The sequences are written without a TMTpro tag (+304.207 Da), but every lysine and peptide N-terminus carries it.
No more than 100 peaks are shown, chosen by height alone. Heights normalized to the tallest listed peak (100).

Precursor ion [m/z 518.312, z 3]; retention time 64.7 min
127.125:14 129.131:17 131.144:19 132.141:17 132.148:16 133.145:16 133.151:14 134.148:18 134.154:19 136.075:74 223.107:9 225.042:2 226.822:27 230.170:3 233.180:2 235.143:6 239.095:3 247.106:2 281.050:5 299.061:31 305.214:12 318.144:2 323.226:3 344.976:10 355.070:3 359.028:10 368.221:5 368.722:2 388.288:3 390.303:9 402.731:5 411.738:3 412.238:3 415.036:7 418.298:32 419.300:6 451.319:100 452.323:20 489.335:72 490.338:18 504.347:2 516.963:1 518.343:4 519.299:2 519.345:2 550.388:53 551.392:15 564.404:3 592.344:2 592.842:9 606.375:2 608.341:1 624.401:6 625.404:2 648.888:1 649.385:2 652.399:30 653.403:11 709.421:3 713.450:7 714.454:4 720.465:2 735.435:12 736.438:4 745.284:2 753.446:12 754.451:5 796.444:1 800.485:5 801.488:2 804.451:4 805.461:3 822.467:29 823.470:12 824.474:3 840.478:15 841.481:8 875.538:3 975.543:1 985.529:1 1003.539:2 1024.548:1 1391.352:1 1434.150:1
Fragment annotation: y1+ +K at 451.319, y2+ +V at 550.388, y3+ +Y at 713.450, y4+ +S at 800.485, b1+ +I at 418.298, b2+ +A at 489.335, b3+ +Y at 652.399, b4+ +T at 753.446, b5+ +S at 840.478, b6+ +Y at 1003.539, b4-H2O+ at 735.435, b5-H2O+ at 822.467, b6-H2O+ at 985.529, a1+ at 390.303, a3+ at 624.401, a6+ at 975.543, immonium Y at 136.075, tag ion at 305.214, tag reporter at 127.125, tag reporter at 129.131, tag reporter at 131.144, tag reporter at 132.141, tag reporter at 132.148, tag reporter at 133.145, tag reporter at 133.151, tag reporter at 134.148, tag reporter at 134.154, b1+ M+1 at 419.300, y1+ M+1 at 452.323, b2+ M+1 at 490.338, y2+ M+1 at 551.392, a3+ M+1 at 625.404, b3+ M+1 at 653.403, y3+ M+1 at 714.454, b4-H2O+ M+1 at 736.438, b4+ M+1 at 754.451, y4+ M+1 at 801.488, b5-H2O+ M+1 at 823.470, b5-H2O+ M+2 at 824.474, b5+ M+1 at 841.481
Putative IDs: {"IAYTSYVK": "99%"}
Molecular formula: C61[13C]14H119N11[15N]4O19; Theoretical neutral mass: 1551.9158 Da; Matched intensity: 78%; Bond coverage: 7 of 7; Protein: Tol-Pal system protein TolB (tolB, Q6MRB2); Residues: 230-237; Organism: Bdellovibrio bacteriovorus; Neutral mass: 1551.914 Da; Residues the ladder does not order: none

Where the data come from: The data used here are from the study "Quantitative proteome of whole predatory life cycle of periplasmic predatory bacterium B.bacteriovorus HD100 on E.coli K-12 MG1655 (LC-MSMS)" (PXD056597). This one is from Bdellovibrio bacteriovorus HD100. Experimental condition: strain: HD100 and K-12 MG1655; material: cell pellet; genotype: wild type; medium: Ca/HEPES buffer. Digestion protease: trypsin. These spectra were measured on Orbitrap Fusion Lumos.